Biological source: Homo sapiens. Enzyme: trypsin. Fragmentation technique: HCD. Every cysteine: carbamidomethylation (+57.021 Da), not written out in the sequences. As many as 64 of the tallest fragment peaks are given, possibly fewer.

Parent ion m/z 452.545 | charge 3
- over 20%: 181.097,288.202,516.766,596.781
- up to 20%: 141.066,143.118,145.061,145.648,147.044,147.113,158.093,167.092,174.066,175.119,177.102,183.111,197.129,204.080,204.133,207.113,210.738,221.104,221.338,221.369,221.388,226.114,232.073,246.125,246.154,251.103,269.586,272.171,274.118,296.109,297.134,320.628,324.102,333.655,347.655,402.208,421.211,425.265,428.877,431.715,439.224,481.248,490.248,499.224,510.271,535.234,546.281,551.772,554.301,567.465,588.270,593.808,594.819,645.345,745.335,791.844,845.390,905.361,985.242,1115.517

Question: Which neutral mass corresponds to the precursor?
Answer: 1354.613 Da; that is (m/z − 1.00728) times 3.

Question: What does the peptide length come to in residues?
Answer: Its length is 10 residues.

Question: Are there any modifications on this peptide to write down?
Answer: Nope.

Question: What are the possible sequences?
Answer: YCAVCREELR
Confidence: secure, 99%

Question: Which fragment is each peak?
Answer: 175.119: y1; 288.202: y2; 431.715: y6(2+); 481.248: y7(2+); 516.766: y8(2+); 596.781: y9(2+); 324.102: b2; 158.093: y1-17; 845.390: y6-17; 588.270: y9-17(2+); 296.109: a2; 204.080: int. CA-28; 232.073: int. CA

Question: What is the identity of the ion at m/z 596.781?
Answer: You are looking at y9(2+) at m/z 596.781, which corresponds to the last 9 residues (CAVCREELR), charge 2+.

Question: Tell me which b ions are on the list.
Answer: b2.